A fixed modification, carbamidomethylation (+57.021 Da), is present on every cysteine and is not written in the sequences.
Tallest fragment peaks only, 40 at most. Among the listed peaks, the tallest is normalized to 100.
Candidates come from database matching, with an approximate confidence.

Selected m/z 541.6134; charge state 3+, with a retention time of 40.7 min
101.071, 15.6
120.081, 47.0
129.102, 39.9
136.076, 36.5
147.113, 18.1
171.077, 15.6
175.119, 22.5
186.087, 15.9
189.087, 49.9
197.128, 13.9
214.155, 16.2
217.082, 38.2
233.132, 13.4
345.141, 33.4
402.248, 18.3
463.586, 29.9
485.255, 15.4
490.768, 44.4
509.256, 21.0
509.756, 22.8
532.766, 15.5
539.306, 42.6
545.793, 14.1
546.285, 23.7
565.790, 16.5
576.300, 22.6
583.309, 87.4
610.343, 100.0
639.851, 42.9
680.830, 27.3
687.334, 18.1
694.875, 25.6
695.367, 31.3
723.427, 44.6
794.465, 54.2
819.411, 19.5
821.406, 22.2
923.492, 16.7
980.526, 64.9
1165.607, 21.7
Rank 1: SEQLGQGEAIAHNLR
Reliability: 0.99
Close rivals: none in contention
Precursor mass error: +0.7 ppm; Explained intensity: 64%; Backbone bonds with an ion: 10 of 14; Observed mass: 1621.818 Da
Peak labels: 101.071 (Imm-Q), 175.119 (y1), 186.087 (internal GQ), 189.087 (a2), 217.082 (b2), 345.141 (b3), 402.248 (y3), 490.768 (y9++), 539.306 (y4), 545.793 (y10-H2O++), 546.285 (y10-NH3++), 583.309 (y11++), 610.343 (y5), 639.851 (y12++), 694.875 (y13-H2O++), 695.367 (y13-NH3++), 723.427 (y6), 794.465 (y7), 980.526 (y9), 1165.607 (y11)

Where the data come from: Sample: Lathyrus oleraceus. The study asks how lipids move from the chloroplast envelope to the thylakoid membrane, testing for direct membrane contacts. Pea chloroplast membranes were split into inner envelope and thylakoid fractions and then separated on continuous sucrose gradients. Serial gradient fractions were profiled by proteomics to find proteins enriched in an intermediate-density membrane population. Sample conditions: material: chloroplast membrane fraction; extract: sucrose gradient membrane fraction, in-gel tryptic digest. Digest: trypsin. The peptides were measured on Orbitrap Eclipse.